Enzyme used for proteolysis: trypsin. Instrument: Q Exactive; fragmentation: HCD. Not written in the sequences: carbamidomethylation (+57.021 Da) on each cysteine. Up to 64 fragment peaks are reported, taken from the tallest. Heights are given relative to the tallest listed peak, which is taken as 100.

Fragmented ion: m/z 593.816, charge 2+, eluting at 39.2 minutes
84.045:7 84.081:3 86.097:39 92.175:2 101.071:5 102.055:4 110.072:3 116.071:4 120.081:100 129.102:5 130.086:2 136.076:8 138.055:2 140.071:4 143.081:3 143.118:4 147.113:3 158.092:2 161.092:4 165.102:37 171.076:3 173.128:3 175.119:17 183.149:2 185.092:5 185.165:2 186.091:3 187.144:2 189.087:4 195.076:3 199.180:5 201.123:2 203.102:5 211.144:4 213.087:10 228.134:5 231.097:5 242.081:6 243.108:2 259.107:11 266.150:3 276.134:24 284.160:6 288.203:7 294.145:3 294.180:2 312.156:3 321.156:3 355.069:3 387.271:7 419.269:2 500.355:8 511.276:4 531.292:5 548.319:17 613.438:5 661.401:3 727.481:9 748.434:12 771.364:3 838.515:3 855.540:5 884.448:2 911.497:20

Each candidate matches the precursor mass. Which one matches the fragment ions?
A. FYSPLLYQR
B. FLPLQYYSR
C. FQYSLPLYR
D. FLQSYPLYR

Answer: C
Matching b and y ions: 2 for A, 1 for B, 6 for C and 2 for D.

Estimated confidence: 0.99
Marked peaks: [(175.119, "y1"), (548.319, "y4"), (661.401, "y5"), (748.434, "y6"), (911.497, "y7"), (276.134, "b2"), (158.092, "y1-NH3"), (321.156, "y2-NH3"), (531.292, "y4-NH3"), (266.150, "y4-NH3^2"), (511.276, "y8-H2O^2"), (259.107, "b2-NH3"), (173.128, "int. SL-CO"), (183.149, "int. LP-CO"), (201.123, "int. SL"), (211.144, "int. LP"), (84.045, "Imm-Q-NH3"), (86.097, "Imm-L/I"), (101.071, "Imm-Q"), (120.081, "Imm-F"), (136.076, "Imm-Y")]
Further peaks fit a co-eluting peptide: ETVQNLLVLR [z=2] - b2 231.097, y2 288.203, y3 387.271, y4 500.355, y5 613.438, y6 727.481, y7 855.540